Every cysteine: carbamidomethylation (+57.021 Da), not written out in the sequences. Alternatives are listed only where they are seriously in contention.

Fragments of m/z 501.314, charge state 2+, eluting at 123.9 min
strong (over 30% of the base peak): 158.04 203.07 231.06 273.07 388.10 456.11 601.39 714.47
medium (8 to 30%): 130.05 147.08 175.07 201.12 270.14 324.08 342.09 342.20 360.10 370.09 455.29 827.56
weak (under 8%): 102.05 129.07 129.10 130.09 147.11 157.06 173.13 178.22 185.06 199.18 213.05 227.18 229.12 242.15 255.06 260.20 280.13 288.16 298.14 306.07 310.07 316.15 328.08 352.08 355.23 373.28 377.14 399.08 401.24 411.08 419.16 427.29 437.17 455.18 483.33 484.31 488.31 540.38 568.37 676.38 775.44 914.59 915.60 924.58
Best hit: SSLLLDLIK
Estimated confidence: almost certain
Share of listed intensity explained: 26%; Observed mass: 1000.613 Da
Explained peaks:
147.11,y1
260.20,y2
373.28,y3
488.31,y4
601.39,y5
714.47,y6
827.56,y7
914.59,y8
175.07,b2
288.16,b3
401.24,b4
129.10,y1-H2O
130.09,y1-NH3
157.06,b2-H2O
270.14,b3-H2O
147.08,a2
342.20,int(LLD)
427.29,int(SLLL)
455.29,int(LLLD)

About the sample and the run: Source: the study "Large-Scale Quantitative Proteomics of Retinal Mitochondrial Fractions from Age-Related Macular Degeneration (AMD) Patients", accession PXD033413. The material is from Homo sapiens. Recorded for this sample: material: retinal pigment epithelium, organelle-enriched fraction; clinical group: early AMD (Minnesota Grading System stage 2). Protease: trypsin. Note that the instrument was Orbitrap Fusion Lumos.